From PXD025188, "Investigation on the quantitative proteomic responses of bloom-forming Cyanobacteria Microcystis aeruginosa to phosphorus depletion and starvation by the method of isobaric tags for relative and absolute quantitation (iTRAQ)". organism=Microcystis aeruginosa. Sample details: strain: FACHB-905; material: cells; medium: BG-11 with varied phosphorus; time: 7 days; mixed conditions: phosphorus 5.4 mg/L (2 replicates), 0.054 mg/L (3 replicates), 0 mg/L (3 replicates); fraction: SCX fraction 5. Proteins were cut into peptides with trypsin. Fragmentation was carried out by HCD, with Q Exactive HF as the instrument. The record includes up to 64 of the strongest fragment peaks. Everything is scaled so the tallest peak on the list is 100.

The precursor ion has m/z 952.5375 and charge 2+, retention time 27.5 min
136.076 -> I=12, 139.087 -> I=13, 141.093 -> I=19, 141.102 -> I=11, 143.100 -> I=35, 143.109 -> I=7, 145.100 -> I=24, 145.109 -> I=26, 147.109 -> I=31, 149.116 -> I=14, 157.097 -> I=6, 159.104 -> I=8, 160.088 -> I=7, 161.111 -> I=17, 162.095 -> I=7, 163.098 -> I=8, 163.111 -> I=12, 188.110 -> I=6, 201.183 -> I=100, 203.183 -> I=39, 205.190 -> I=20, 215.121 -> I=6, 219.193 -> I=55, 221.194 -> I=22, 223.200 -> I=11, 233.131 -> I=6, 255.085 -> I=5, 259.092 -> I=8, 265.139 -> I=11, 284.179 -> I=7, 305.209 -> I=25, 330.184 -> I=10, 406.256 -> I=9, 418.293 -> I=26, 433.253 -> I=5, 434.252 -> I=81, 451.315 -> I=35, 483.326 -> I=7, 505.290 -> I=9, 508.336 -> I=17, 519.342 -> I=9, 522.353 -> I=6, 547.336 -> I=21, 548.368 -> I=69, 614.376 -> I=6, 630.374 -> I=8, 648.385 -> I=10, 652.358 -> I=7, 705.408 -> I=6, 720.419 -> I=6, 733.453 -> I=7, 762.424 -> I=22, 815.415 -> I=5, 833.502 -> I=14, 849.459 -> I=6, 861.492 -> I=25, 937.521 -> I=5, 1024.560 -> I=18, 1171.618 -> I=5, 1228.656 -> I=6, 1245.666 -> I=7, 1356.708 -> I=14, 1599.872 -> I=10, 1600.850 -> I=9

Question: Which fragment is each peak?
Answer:
451.315	y1+ +K[+304.2054]
548.368	y2+ +P
733.453	y4+ +GQ
434.252	b1+ +[+304.2054]-E
547.336	b2+ +L
648.385	b3+ +T
705.408	b4+ +G
762.424	b5+ +G
861.492	b6+ +V
1024.560	b7+ +Y
1171.618	b8+ +F
1228.656	b9+ +G
1356.708	b10+ +Q
630.374	b3-H2O+
406.256	a1+
519.342	a2+
833.502	a6+
136.076	imm. Y
305.209	cleaved tag

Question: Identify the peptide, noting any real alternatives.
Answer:
#1 [+304.2054]-ELTGGVYFGQPK[+304.2054] [confident, 99%]